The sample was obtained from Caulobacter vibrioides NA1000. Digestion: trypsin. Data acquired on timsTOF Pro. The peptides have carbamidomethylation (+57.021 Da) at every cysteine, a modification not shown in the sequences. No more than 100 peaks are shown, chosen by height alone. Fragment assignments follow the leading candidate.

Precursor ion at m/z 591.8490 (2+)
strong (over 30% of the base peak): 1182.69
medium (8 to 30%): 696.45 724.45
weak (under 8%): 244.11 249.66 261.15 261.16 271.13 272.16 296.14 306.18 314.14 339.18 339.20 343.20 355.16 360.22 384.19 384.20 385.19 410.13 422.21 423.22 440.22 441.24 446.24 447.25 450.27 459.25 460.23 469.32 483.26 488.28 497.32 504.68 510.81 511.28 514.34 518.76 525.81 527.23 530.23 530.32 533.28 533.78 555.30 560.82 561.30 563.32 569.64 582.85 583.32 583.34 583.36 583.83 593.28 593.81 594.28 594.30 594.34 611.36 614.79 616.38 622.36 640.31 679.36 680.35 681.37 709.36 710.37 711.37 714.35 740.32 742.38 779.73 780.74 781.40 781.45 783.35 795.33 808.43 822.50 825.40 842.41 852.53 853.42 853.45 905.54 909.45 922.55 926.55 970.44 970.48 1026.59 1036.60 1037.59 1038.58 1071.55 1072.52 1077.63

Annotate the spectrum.
261.16: y2, 306.18: b6^2, 441.24: y4-H2O, 459.25: y4, 497.32: b5, 582.85: precursor-H2O^2, 583.34: precursor-NH3^2, 583.83: precursor-NH3^2+i, 594.34: b6-NH3, 611.36: b6, 696.45: a7, 724.45: b7, 922.55: b9, 1026.59: y10, 1036.60: b10, 1182.69: precursor

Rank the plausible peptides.
- RIAGVNIPTNK: 99%

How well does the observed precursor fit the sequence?
Since the calculated m/z is 591.8513, the error works out to -3.9 ppm.

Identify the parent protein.
Small ribosomal subunit protein uS13 (rpsM, B8H4F6), residues 3 to 13.

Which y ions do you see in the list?
y2, y4 and y10.

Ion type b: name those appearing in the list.
b5, b6, b7, b9 and b10.